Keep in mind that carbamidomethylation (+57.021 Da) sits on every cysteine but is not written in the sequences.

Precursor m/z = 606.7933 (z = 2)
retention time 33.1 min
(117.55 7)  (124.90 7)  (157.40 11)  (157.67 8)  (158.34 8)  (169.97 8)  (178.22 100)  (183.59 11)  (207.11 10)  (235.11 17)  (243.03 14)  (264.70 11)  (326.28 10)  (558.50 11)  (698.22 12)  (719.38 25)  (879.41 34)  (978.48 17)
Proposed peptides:
1) SFVCSTK[GG]NR (90%)
PTMs: a diglycine remnant of ubiquitin on K7; Molecular formula: C49H81N17O17S; Error: +0.3 ppm; Bonds covered: 3 of 8; Protein: Cell division control protein 45 homolog (CDC45, O75419); Species: Homo sapiens; Observed mass: 1211.572 Da; Order not shown by the fragments: S1-F2, S5-R9
What each peak is: 719.38 -> y5; 879.41 -> y6; 978.48 -> y7; 235.11 -> b2; 207.11 -> a2

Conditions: The sample comes from Homo sapiens. Recorded for this sample: strain: HEK293T; material: cells; genotype: mysterin ATPase mutant (K2426A/K2775A) overexpression; extract: K-ε-GG ubiquitin remnant peptide enrichment. Protein digestion was performed with trypsin. Acquired on Orbitrap Fusion Lumos with HCD.